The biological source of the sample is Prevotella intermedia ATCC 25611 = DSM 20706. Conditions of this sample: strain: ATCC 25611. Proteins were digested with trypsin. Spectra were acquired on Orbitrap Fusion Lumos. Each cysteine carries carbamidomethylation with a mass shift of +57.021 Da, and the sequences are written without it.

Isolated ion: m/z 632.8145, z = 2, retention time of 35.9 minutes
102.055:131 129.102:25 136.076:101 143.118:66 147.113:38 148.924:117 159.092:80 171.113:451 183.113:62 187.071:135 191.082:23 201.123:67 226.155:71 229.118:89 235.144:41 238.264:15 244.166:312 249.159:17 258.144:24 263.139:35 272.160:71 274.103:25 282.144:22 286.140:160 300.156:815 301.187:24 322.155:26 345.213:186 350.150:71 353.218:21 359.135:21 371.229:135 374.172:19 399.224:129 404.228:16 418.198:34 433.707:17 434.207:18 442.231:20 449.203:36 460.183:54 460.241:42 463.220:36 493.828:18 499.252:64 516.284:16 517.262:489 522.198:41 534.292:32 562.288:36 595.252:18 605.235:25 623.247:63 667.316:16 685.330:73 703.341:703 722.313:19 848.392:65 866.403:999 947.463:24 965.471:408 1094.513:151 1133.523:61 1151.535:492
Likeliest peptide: LGEVYWGDTPK - high
Molecular formula: C59H85N13O18 | Precursor error: +0.7 ppm | Share of listed intensity explained: 92% | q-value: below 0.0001
Interpreted peaks:
102.055,imm(E)
129.102,y1-H2O
136.076,imm(Y)
143.118,a2
147.113,y1
159.092,imm(W)
171.113,b2
187.071,int. GE
201.123,int. EV-CO
226.155,y2-H2O
229.118,int. EV
235.144,int. VY-CO
244.166,y2
263.139,int. VY
272.160,a3
274.103,int. GDT
282.144,b3-H2O
286.140,int. GEV
300.156,b3
322.155,int. YW-CO
345.213,y3
350.150,int. YW
359.135,int. WGD
371.229,a4
399.224,b4
433.707,y7++
434.207,y7++ isotope
442.231,y4-H2O
449.203,int. GEVY
460.183,int. WGDT
460.241,y4
499.252,y5-H2O
517.262,y5
522.198,int. YWGD
534.292,a5
562.288,b5
685.330,y6-H2O
703.341,y6
848.392,y7-H2O
866.403,y7
947.463,y8-H2O
965.471,y8
1094.513,y9
1133.523,y10-H2O
1151.535,y10